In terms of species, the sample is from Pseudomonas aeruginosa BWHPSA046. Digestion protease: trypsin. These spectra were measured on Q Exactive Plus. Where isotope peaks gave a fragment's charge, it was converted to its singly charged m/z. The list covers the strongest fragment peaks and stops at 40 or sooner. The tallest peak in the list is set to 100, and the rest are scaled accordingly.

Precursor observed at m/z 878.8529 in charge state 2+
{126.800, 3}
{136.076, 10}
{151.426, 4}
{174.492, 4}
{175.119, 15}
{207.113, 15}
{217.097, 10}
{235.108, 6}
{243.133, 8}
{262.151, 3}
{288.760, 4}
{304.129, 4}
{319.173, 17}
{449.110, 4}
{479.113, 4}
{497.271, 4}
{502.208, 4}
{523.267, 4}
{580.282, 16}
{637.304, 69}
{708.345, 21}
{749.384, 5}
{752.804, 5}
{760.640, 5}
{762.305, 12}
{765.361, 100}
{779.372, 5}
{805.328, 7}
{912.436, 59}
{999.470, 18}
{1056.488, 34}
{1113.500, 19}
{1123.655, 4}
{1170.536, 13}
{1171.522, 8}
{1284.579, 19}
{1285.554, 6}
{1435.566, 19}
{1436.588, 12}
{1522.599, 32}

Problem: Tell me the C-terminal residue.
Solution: R, arginine.

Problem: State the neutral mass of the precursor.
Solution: 1755.691 Da [(m/z − 1.00728) × 2].

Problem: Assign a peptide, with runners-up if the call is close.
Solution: FSSC[Trioxidation]GGGGGSFGAGGGFGSR (prob. 90%)

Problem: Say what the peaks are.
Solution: 175.119: y1, 262.151: y2, 319.173: y3, 523.267: y5, 580.282: y6, 637.304: y7, 708.345: y8, 765.361: y9, 912.436: y10, 999.470: y11, 1056.488: y12, 1113.500: y13, 1170.536: y14, 1284.579: y16, 1435.566: y17, 1522.599: y18, 805.328: y19²⁺, 235.108: b2, 752.804: y18-H2O²⁺, 217.097: b2-H2O, 304.129: b3-H2O, 207.113: a2

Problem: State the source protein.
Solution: Keratin, type II cytoskeletal 1 (KRT1, P04264, Homo sapiens), residues 46 to 65.